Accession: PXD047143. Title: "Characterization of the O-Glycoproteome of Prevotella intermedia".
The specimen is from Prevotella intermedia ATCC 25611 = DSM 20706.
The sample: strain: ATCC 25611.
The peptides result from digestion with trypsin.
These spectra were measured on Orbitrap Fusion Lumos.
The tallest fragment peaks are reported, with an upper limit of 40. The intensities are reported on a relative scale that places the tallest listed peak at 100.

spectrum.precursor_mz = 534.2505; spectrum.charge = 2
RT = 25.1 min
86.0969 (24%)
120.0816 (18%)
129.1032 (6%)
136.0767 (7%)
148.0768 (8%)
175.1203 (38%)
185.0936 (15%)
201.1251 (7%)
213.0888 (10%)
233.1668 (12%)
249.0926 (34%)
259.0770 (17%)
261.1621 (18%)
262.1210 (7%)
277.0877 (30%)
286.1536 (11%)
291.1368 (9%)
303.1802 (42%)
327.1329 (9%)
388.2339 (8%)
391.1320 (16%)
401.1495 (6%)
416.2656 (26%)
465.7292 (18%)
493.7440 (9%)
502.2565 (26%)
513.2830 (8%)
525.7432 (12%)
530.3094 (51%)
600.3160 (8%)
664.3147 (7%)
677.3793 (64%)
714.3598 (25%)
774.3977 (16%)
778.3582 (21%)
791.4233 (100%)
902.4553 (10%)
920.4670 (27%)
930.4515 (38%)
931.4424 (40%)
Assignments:
175.12 → y1 +R
303.18 → y2 +Q
416.27 → y3 +I
530.31 → y4 +N
677.38 → y5 +F
791.42 → y6 +N
920.47 → y7 +E
277.09 → b2 +M(ox)E
391.13 → b3 +N
286.15 → y2-NH3
513.28 → y4-NH3
774.40 → y6-NH3
902.46 → y7-H2O
213.09 → b2-CH4SO
259.08 → b2-H2O
327.13 → b3-CH4SO
249.09 → a2
502.26 → precursor-CH4SO++
525.74 → precursor-NH3++
262.12 → int NF
86.10 → L/I immonium
120.08 → F immonium
Best match: M(ox)ENFNIQR
Estimated confidence: 99%
Chemical formula: C44H70N14O15S
Calculated mass: 1066.4866 Da
Matched intensity: 69%
Bond coverage: 7 of 7
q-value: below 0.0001
Residues the ladder does not order: none